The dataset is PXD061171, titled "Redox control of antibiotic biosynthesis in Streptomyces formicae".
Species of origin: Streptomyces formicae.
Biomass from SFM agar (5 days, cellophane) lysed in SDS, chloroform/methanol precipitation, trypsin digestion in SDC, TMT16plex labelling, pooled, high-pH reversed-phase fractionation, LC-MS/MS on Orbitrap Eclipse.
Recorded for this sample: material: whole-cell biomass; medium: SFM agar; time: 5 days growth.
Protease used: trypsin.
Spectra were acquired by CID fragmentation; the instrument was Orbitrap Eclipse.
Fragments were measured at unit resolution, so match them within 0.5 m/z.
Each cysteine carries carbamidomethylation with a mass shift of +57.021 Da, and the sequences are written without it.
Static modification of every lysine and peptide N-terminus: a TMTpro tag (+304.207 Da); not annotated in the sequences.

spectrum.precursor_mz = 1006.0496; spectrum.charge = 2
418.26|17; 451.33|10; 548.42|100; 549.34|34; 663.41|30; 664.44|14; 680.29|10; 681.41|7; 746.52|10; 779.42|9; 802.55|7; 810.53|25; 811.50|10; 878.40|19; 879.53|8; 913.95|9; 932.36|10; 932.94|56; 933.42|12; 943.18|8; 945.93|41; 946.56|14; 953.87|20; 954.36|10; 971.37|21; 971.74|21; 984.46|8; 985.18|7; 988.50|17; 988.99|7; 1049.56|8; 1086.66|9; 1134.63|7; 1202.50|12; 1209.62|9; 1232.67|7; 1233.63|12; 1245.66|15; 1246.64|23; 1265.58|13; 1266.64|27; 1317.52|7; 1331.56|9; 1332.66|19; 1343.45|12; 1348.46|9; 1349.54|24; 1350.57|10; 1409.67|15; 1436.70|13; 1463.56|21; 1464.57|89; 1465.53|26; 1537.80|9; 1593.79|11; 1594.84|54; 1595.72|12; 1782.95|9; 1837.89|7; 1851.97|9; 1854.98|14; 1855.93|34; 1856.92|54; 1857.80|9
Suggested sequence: IGTGIGCGIVVGGEVYR
Confidence: 0.90
Elemental formula: C82[13C]7H148N22[15N]2O26S
Monoisotopic mass: 2010.0893 Da
Error: -2.3 ppm
Explained intensity: 22%
Bonds covered: 5 of 16
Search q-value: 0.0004
Residues the ladder does not order: G2-I5, G6-I9, G12-R17
Peak annotations: 418.26 = b1 | 548.42 = a3 | 663.41 = y6-NH3 | 664.44 = y6-NH3 iso1 | 680.29 = y6 | 746.52 = b5 | 779.42 = y7 | 878.40 = y8 | 879.53 = y8 iso1 | 1232.67 = b10 | 1265.58 = y12 | 1331.56 = b11 | 1593.79 = y16